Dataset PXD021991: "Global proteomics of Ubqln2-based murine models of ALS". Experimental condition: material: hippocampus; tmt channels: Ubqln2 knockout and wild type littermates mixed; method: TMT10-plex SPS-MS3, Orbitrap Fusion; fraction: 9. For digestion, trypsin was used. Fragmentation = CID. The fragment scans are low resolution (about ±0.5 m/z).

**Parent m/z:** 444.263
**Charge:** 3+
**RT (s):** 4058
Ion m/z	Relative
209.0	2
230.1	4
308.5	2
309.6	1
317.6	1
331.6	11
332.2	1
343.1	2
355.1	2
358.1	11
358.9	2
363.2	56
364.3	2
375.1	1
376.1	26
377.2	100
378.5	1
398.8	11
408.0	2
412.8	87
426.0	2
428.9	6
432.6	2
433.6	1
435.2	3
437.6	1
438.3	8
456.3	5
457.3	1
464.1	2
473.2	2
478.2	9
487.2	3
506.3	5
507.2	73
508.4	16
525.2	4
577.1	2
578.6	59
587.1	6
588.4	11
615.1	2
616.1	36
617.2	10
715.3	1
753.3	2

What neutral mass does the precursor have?
1329.767 Da, calculated as (m/z − 1.00728) × 3.

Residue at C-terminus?
Lysine [K].

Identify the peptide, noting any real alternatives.
(tmt)-LLC(cam)HAMK(tmt)
Confidence: 0.99

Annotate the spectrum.
376.1 y1 +K(tmt); 507.2 y2 +M; 715.3 y4 +HA; 456.3 b2 +(tmt)-LL; 616.1 b3 +C(cam); 753.3 b4 +H; 377.2 b4^2; 412.8 b5^2 +A; 478.2 b6^2 +M; 358.1 y4^2 or y1-18; 457.3 b2 13C; 508.4 y2 13C; 617.2 b3 13C